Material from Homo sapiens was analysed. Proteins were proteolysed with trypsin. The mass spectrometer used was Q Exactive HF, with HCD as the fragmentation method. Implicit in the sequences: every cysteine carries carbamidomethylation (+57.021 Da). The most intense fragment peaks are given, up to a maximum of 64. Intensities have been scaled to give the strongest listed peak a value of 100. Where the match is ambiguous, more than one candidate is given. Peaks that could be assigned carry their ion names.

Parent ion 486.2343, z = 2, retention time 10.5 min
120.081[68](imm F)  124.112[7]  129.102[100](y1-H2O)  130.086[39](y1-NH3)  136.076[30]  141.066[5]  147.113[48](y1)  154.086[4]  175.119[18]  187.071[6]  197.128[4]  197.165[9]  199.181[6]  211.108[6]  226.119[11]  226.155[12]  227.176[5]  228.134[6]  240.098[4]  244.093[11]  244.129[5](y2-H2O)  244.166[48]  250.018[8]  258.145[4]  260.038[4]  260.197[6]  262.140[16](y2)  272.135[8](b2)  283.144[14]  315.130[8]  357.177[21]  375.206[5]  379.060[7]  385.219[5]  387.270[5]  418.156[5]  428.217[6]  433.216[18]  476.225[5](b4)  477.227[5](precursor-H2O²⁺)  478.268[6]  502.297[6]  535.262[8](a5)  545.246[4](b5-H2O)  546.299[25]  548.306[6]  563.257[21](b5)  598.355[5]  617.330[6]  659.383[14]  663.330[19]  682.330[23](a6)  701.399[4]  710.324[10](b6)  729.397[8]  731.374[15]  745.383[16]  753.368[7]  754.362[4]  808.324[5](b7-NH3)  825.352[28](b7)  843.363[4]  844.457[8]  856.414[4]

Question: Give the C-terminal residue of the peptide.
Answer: Lysine, K.

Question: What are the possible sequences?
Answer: RDFGSFDK
How sure: 99%
Next best: none

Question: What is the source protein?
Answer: Superoxide dismutase [Mn], mitochondrial (SOD2, P04179), residues 123 to 130.

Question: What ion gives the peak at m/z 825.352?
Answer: For m/z 825.352, the assignment is b7: the first 7 residues (RDFGSFD), charge 1+.

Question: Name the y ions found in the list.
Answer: y1 and y2.